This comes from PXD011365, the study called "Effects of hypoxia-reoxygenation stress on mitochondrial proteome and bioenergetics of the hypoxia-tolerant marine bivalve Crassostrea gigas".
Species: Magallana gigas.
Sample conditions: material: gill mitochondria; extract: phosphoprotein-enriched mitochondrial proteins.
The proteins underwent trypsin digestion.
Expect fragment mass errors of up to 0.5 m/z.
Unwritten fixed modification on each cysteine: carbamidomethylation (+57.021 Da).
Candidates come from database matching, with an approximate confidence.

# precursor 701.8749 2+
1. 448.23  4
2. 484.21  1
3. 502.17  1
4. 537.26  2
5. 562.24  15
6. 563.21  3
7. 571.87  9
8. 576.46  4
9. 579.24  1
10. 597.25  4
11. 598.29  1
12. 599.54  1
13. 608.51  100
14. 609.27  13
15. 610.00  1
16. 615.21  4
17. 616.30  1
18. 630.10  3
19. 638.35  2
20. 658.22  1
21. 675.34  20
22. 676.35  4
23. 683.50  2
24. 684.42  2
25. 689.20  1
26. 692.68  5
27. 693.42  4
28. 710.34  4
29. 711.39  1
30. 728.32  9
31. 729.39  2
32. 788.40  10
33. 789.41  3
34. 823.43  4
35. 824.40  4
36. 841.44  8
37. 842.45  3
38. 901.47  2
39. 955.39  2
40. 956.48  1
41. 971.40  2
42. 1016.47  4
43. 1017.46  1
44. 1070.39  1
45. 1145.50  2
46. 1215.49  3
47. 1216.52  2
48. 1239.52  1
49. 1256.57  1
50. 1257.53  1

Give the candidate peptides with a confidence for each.
- GSIEDLLLNDSVK (99%)

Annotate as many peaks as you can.
675.34 (y6), 562.24 (y5), 788.40 (y7), 728.32 (b7), 841.44 (b8), 1016.47 (y9), 615.21 (b6), 676.35 (y6 M+1), 448.23 (y4), 710.34 (b7-H2O), 823.43 (b8-H2O), 597.25 (b6-H2O), 789.41 (y7 M+1), 842.45 (b8 M+1), 563.21 (y5 M+1), 901.47 (y8), 1145.50 (y10), 729.39 (b7 M+1), 1256.57 (b12), 1257.53 (b12 M+1), 711.39 (b7-H2O M+1), 1017.46 (y9 M+1), 598.29 (b6-H2O M+1), 616.30 (b6 M+1)

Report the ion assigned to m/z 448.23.
m/z 448.23 is y4: the last 4 residues (DSVK), charge 1+.